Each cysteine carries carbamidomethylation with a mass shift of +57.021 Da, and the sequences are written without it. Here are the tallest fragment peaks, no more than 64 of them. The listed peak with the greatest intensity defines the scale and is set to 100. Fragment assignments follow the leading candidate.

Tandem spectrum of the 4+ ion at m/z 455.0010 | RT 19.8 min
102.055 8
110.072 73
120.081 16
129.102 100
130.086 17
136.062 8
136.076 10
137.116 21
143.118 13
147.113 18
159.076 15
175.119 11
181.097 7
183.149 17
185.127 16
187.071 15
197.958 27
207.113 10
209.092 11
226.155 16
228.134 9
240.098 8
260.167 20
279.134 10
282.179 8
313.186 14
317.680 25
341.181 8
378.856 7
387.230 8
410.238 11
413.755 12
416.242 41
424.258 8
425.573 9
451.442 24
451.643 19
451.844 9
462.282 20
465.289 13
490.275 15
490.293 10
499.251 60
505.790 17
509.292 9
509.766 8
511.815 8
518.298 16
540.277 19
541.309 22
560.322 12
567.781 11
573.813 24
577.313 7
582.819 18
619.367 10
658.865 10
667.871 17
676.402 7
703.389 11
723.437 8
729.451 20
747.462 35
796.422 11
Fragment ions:
y1-H2O	129.102
imm(H)	110.072
y6	747.462
y9-H2O²⁺	573.813
b6	540.277
y1	147.113
y9²⁺	582.819
y11²⁺	667.871
y1-NH3	130.086
b2	226.155
y8²⁺	518.298
a3	313.186
y12²⁺	703.389
y14²⁺	796.422
y11-H2O²⁺	658.865
imm(E)	102.055
b3	341.181
ID: PKDAAGLECKPRPLHK (confidence 99%)
Molecular formula: C79H133N25O22S
Monoisotopic mass: 1815.9778 Da
Explained intensity: 38%
Backbone bonds with an ion: 9 of 15
From protein: Serrate RNA effector molecule homolog (SRRT, Q9BXP5)
Taxon: Homo sapiens

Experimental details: The biological source of the sample is Homo sapiens. Sample details: strain: HEK293; material: cells; method: SILAC labelling; fraction: 03. The protease used was trypsin. These are HCD spectra.